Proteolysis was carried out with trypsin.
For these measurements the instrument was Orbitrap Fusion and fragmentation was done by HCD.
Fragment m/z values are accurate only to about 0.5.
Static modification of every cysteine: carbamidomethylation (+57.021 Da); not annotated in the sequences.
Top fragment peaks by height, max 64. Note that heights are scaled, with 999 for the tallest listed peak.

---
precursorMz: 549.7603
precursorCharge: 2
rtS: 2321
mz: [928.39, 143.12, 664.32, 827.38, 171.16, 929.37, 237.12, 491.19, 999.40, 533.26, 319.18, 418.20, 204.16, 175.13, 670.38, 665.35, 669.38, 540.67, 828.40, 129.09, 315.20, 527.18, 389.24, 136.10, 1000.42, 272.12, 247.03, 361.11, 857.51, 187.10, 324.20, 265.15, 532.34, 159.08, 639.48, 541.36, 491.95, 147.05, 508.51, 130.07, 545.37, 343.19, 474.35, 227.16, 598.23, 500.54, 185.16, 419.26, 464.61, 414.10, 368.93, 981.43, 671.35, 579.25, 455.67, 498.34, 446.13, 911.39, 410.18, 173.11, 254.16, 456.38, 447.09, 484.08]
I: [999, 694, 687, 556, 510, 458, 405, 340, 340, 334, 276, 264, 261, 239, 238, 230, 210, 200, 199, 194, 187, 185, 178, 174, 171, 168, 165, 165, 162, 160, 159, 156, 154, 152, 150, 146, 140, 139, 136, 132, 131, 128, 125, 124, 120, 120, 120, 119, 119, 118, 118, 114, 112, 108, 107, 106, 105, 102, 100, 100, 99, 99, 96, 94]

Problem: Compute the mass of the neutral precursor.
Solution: The m/z less the proton mass (1.00728), all multiplied by 2, is 1097.506 Da.

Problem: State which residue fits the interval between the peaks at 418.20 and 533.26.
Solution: Spacing 115.06 -> aspartate (D), residue mass 115.03.

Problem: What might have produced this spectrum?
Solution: VATYMDVDGK (0.99)

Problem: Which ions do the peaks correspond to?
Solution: 928.39 [y8] | 143.12 [a2] | 664.32 [y6] | 827.38 [y7] | 171.16 [b2] | 929.37 [y8 13C] | 999.40 [y9] | 533.26 [y5] | 319.18 [y3] | 418.20 [y4] | 204.16 [y2] | 665.35 [y6 13C] | 540.67 [precursor-18(2+)] | 828.40 [y7 13C] | 129.09 [y1-18] | 136.10 [imm. Y] | 1000.42 [y9 13C] | 272.12 [b3] | 187.10 [y2-17] | 147.05 [y1] | 981.43 [y9-18] | 911.39 [y8-17] | 254.16 [b3-18]

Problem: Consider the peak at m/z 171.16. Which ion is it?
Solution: The identity of the m/z 171.16 peak is b2: the first 2 residues (VA), charge 1+.

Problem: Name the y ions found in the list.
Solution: y1, y2, y3, y4, y5, y6, y7, y8 and y9.